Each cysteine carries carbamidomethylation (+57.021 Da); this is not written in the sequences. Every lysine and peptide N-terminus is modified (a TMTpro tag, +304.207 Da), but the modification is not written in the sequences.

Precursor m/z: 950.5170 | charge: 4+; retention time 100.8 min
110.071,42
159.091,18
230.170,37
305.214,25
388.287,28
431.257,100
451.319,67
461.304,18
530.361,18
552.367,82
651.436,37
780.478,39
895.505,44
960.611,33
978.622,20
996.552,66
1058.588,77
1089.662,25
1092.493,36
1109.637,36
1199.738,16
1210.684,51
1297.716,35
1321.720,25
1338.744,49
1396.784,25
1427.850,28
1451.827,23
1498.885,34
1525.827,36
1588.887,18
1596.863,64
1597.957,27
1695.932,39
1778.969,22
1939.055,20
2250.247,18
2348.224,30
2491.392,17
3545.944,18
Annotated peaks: 431.257 [b2-H3PO4] | 552.367 [y2] | 1058.588 [b4] | 451.319 [y1] | 996.552 [y6] | 1596.863 [b10] | 1210.684 [y8] | 1338.744 [y9] | 895.505 [y5] | 110.071 [immonium H] | 780.478 [y4] | 1695.932 [b11] | 651.436 [y3] | 1109.637 [y7] | 1525.827 [b9] | 1297.716 [b7] | 1498.885 [b10-H3PO4] | 960.611 [b4-H3PO4] | 2348.224 [b18] | 1427.850 [b9-H3PO4] | 1597.957 [b11-H3PO4] | 1396.784 [b8] | 1321.720 [y9-NH3] | 305.214 [whole tag] | 1451.827 [y10] | 1778.969 [b12-H2O] | 1939.055 [b14] | 2250.247 [b18-H3PO4] | 530.361 [PK internal] | 1588.887 [y11] | 2491.392 [b20-H3PO4] | 1199.738 [b7-H3PO4]
Top hit: GS(ph)PKPAAVEAVTAAGSQHIQTLTDEVTK (confidence 0.99)
Modified residues: phosphorylation on S2
Molecular formula: C144[13C]21H276N37[15N]6O55P
Calculated mass: 3798.0386 Da
Error: +0.1 ppm
Share of listed intensity explained: 86%
Backbone bonds with an ion: 18 of 27
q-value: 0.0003
Protein match: Methionine--tRNA ligase, cytoplasmic (Mars1, Q68FL6)
Position in protein: 826-853
Species: Mus musculus
Order not fixed by the main ion series: G1-K4, P5-A7, T12-A14, G15-Q17

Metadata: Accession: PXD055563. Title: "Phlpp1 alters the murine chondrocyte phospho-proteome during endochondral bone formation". Derived from Mus musculus. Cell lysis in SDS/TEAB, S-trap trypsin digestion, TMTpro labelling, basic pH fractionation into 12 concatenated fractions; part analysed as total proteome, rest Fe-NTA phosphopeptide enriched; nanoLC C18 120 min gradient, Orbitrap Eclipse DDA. Recorded for this sample: material: chondrocytes; extract: phosphopeptide enriched (Fe-NTA); fraction: 02. Protein digestion was performed with trypsin.